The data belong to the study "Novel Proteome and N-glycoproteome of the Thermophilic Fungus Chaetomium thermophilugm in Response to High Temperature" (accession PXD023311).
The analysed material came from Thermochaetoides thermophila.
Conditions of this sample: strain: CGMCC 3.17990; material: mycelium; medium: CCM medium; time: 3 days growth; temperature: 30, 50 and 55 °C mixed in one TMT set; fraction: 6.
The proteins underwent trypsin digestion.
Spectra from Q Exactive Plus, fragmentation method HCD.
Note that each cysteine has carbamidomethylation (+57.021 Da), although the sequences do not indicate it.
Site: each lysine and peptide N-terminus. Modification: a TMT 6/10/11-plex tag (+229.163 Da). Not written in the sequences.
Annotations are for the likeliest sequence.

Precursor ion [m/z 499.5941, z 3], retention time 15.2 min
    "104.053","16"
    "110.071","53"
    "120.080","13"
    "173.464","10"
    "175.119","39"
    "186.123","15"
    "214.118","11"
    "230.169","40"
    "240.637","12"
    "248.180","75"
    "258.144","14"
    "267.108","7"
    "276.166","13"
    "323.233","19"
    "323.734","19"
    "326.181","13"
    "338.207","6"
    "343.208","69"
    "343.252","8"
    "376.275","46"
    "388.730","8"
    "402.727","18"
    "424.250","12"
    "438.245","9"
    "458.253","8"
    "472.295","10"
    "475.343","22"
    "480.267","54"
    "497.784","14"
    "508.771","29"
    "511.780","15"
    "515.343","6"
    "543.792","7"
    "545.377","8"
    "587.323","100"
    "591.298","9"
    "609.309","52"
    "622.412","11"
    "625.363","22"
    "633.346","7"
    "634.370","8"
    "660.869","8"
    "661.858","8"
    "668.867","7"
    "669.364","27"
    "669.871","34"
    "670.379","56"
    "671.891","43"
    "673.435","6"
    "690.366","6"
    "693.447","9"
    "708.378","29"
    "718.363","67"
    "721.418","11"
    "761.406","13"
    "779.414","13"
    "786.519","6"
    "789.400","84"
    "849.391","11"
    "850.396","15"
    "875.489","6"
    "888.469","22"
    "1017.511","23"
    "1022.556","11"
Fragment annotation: y1 +R 175.119, y3 +PA 343.208, y4 +H 480.267, y4²⁺ 240.637, y5 +E 609.309, y6 +V 708.378, y7 +A 779.414, b1 +L 343.252, b2 +E 472.295, b3 +D 587.323, b4 +M 718.363, b5 +A 789.400, b6 +V 888.469, b7 +E 1017.511, y3-NH3 326.181, y5-H2O 591.298, y6-H2O 690.366, y7-H2O 761.406, internal EH 267.108, imm. M 104.053, imm. H 110.071, whole tag 230.169
Top hit: LEDMAVEHPAR 99%
Precursor mass error: -3.4 ppm
Share of listed intensity explained: 51%
Backbone bonds with an ion: 9 of 10
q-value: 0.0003
Neutral mass: 1495.760 Da